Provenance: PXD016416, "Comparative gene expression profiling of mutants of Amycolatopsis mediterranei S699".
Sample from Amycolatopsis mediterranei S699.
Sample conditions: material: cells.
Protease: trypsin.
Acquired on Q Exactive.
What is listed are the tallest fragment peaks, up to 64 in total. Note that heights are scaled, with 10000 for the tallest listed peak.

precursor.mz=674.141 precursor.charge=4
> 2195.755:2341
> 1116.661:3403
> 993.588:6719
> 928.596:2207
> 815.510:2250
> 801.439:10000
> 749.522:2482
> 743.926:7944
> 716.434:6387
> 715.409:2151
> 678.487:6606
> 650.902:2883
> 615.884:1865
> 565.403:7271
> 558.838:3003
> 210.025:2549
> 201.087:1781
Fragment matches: [(201.087, "internal AE"), (558.838, "y10++"), (565.403, "b5"), (650.902, "y12++"), (678.487, "b6"), (715.409, "y13++"), (716.434, "y6"), (743.926, "y14++"), (749.522, "b7"), (801.439, "y15++"), (815.510, "y7"), (928.596, "y8"), (993.588, "b9"), (1116.661, "y10")]
Proposed peptides:
- KPLLIIAEDVDGEALSTLVVNSLRK (confidence 0.99)
Mods: none
Elemental formula: C120H209N31O38
Calculated mass: 2692.5375 Da
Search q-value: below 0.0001
Source protein: Chaperonin GroEL (groEL, A0A9R0U687)
Protein positions: 243-267
Observed mass: 2692.535 Da